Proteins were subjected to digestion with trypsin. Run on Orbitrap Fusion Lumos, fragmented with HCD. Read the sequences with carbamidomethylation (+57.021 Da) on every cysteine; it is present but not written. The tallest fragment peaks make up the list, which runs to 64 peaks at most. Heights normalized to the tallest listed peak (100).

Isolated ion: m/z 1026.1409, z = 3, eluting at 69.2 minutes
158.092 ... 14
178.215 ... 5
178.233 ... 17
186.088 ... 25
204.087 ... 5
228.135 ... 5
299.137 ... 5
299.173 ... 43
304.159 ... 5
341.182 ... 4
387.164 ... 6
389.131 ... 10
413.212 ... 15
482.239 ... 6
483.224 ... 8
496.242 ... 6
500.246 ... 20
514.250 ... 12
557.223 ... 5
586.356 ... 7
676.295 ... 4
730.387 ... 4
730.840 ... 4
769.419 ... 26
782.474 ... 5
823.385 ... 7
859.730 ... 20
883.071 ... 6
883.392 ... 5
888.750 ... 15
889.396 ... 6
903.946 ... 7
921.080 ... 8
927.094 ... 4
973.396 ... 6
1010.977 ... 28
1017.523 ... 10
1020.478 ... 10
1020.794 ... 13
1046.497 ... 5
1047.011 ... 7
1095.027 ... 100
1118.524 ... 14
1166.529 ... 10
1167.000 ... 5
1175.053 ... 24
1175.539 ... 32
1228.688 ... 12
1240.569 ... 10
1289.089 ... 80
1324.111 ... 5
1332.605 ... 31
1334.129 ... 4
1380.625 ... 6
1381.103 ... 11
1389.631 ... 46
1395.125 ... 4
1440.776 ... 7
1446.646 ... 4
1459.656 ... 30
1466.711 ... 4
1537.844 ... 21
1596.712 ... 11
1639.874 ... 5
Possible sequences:
1. NAINSPMCPAPVEVHPEDSLLEENEER - 99%
Modified residues: only the fixed ones; Intensity explained: 65%; Order not fixed by the main ion series: N1-A2, P11-V14, P16-D18, S19-E22, E23-E25, E26-R27
Labelled peaks:
158.092 ... 14 a2
178.215 ... 5 ?
178.233 ... 17 ?
186.088 ... 25 b2
204.087 ... 5 ?
228.135 ... 5 IN internal
299.137 ... 5 NSP internal
299.173 ... 43 b3
304.159 ... 5 y2
341.182 ... 4 ?
387.164 ... 6 ?
389.131 ... 10 PMC internal
413.212 ... 15 b4
482.239 ... 6 b5-H2O
483.224 ... 8 b5-NH3
496.242 ... 6 ?
500.246 ... 20 b5
514.250 ... 12 ?
557.223 ... 5 PMCPA internal
586.356 ... 7 ?
676.295 ... 4 y5
730.387 ... 4 ?
730.840 ... 4 ?
769.419 ... 26 ?
782.474 ... 5 ?
823.385 ... 7 ?
859.730 ... 20 ?
883.071 ... 6 ?
883.392 ... 5 ?
888.750 ... 15 ?
889.396 ... 6 ?
903.946 ... 7 ?
921.080 ... 8 ?
927.094 ... 4 ?
973.396 ... 6 ?
1010.977 ... 28 y17²⁺
1017.523 ... 10 ?
1020.478 ... 10 prec-NH3³⁺
1020.794 ... 13 ?
1046.497 ... 5 y18²⁺
1047.011 ... 7 ?
1095.027 ... 100 y19²⁺
1118.524 ... 14 y9
1166.529 ... 10 y20-NH3²⁺
1167.000 ... 5 ?
1175.053 ... 24 y20²⁺
1175.539 ... 32 ?
1228.688 ... 12 ?
1240.569 ... 10 y21²⁺
1289.089 ... 80 y22²⁺
1324.111 ... 5 y23-NH3²⁺
1332.605 ... 31 y23²⁺
1334.129 ... 4 ?
1380.625 ... 6 y24-H2O²⁺
1381.103 ... 11 y24-NH3²⁺
1389.631 ... 46 y24²⁺
1395.125 ... 4 ?
1440.776 ... 7 ?
1446.646 ... 4 ?
1459.656 ... 30 y12
1466.711 ... 4 ?
1537.844 ... 21 ?
1596.712 ... 11 y13
1639.874 ... 5 ?